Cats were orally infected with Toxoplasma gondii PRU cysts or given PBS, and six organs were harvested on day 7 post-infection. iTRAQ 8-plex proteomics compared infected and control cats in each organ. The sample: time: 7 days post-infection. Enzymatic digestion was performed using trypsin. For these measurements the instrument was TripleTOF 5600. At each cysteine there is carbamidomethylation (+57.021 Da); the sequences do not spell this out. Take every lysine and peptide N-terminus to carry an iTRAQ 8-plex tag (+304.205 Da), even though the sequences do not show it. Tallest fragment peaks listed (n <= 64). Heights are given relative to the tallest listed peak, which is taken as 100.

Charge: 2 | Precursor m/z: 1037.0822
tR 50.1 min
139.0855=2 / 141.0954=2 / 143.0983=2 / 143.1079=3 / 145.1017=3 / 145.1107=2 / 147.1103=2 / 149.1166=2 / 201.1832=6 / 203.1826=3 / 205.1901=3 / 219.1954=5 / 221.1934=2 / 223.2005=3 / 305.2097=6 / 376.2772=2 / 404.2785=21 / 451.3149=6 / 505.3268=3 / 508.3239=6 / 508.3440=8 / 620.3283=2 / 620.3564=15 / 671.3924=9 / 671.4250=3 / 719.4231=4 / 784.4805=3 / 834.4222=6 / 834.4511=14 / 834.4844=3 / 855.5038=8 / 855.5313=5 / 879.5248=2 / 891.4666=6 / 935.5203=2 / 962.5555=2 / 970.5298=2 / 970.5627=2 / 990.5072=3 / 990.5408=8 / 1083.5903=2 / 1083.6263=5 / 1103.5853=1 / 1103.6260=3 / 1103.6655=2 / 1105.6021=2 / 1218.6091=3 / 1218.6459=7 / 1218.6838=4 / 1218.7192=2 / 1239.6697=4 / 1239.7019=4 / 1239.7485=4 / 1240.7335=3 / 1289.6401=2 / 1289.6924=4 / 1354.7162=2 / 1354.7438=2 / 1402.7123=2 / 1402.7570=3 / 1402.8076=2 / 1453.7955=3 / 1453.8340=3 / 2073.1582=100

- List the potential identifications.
  VTDVDGVLDALYGK
Confidence: 0.99

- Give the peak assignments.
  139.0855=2 n/a / 141.0954=2 n/a / 143.0983=2 n/a / 143.1079=3 n/a / 145.1017=3 n/a / 145.1107=2 n/a / 147.1103=2 n/a / 149.1166=2 n/a / 201.1832=6 n/a / 203.1826=3 n/a / 205.1901=3 n/a / 219.1954=5 n/a / 221.1934=2 n/a / 223.2005=3 n/a / 305.2097=6 tag ion / 376.2772=2 n/a / 404.2785=21 b1 / 451.3149=6 y1 / 505.3268=3 b2 / 508.3239=6 n/a / 508.3440=8 y2 / 620.3283=2 n/a / 620.3564=15 b3 / 671.3924=9 y3 / 671.4250=3 n/a / 719.4231=4 b4 / 784.4805=3 y4 / 834.4222=6 n/a / 834.4511=14 b5 / 834.4844=3 n/a / 855.5038=8 n/a / 855.5313=5 y5 / 879.5248=2 n/a / 891.4666=6 b6 / 935.5203=2 n/a / 962.5555=2 n/a / 970.5298=2 n/a / 970.5627=2 y6 / 990.5072=3 n/a / 990.5408=8 b7 / 1083.5903=2 n/a / 1083.6263=5 y7 / 1103.5853=1 n/a / 1103.6260=3 b8 / 1103.6655=2 n/a / 1105.6021=2 n/a / 1218.6091=3 n/a / 1218.6459=7 b9 / 1218.6838=4 n/a / 1218.7192=2 n/a / 1239.6697=4 n/a / 1239.7019=4 y9 / 1239.7485=4 n/a / 1240.7335=3 n/a / 1289.6401=2 n/a / 1289.6924=4 b10 / 1354.7162=2 n/a / 1354.7438=2 y10 / 1402.7123=2 n/a / 1402.7570=3 b11 / 1402.8076=2 n/a / 1453.7955=3 n/a / 1453.8340=3 y11 / 2073.1582=100 prec